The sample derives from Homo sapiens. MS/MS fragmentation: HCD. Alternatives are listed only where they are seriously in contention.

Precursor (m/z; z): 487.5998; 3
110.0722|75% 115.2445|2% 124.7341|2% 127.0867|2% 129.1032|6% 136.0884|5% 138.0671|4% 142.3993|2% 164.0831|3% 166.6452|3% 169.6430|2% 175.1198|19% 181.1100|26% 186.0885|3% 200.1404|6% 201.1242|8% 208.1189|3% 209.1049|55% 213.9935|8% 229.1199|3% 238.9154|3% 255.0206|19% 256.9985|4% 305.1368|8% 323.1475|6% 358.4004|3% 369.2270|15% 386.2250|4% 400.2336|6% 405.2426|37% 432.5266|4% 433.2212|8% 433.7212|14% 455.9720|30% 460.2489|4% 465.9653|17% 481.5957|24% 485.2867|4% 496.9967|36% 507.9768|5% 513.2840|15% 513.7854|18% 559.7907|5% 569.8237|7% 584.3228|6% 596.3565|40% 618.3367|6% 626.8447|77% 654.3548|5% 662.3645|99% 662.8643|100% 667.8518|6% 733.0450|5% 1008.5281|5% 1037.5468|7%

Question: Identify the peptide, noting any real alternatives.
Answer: HANLSEGRPVGPAR
Confidence in the match: very strong

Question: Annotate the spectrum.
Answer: 110.07 H immonium; 175.12 y1+; 181.11 a2+; 186.09 internal AN; 201.12 internal LS; 209.10 b2+; 305.14 b3-H2O+; 323.15 b3+; 400.23 y4+; 405.24 y8++; 433.22 b8++; 481.60 precursor-H2O+++; 513.28 y10++; 513.79 y10++ 13C; 559.79 b11++; 569.82 y11++; 596.36 y6+; 618.34 y12-NH3++; 626.84 y12++; 662.36 y13++; 662.86 y13++ 13C; 1008.53 y10-NH3+